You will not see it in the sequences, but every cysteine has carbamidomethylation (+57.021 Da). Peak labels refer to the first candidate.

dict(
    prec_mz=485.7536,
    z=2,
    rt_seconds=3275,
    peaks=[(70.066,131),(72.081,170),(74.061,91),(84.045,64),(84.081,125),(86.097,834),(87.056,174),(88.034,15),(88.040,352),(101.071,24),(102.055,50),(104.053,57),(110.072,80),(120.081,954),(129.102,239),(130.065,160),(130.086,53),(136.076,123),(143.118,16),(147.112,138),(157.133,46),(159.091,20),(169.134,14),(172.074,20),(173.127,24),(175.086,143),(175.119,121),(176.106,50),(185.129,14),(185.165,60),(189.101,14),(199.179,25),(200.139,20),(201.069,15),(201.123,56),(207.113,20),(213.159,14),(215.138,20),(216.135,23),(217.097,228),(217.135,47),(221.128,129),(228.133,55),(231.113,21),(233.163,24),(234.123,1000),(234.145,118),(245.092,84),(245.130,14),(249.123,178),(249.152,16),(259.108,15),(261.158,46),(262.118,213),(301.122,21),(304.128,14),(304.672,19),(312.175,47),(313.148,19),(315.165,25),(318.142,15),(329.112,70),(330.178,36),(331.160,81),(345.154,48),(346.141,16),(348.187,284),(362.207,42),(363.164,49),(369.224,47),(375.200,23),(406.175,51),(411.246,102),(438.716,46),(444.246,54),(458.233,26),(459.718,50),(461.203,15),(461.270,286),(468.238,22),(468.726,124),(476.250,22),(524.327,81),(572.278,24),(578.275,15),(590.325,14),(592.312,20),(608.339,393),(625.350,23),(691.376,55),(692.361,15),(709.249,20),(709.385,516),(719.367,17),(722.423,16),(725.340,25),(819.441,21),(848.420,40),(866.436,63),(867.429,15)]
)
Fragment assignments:
y1 +K	147.112
y2 +S	234.145
y3 +N	348.187
y4 +L	461.270
y5 +F	608.339
y5++	304.672
y6 +T	709.385
b2 +NF	262.118
b3 +T	363.164
y1-H2O	129.102
y1-NH3	130.086
y2-H2O	216.135
y3-H2O	330.178
y3-NH3	331.160
y4-NH3	444.246
y5-H2O	590.325
y6-H2O	691.376
y6-NH3	692.361
b2-NH3	245.092
b3-H2O	345.154
b3-NH3	346.141
a1	87.056
a2	234.123
internal LN-CO	200.139
internal FT-CO	221.128
internal LN	228.133
internal FT-H2O	231.113
internal FL-CO	233.163
internal FT	249.123
internal FL	261.158
internal LNS	315.165
internal TFL	362.207
internal FLN	375.200
internal TFLN	476.250
immonium T	74.061
immonium K-NH3	84.081
immonium L/I	86.097
immonium F	120.081
Possible identities: {"NFTFLNSK": "99%"}
Mods: none; Molecular formula: C45H67N11O13; Precursor error: +0.7 ppm; Share of listed intensity explained: 66%; Cleavages seen: 6 of 7; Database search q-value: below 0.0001; From protein: Large ribosomal subunit protein eL24 (100118205, A0A7M7IWY5); Protein's organism: Nasonia vitripennis

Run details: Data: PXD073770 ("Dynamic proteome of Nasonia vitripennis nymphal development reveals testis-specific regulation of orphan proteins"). Source organism: Nasonia vitripennis. Proteins were digested with trypsin. Measured on Q Exactive HF.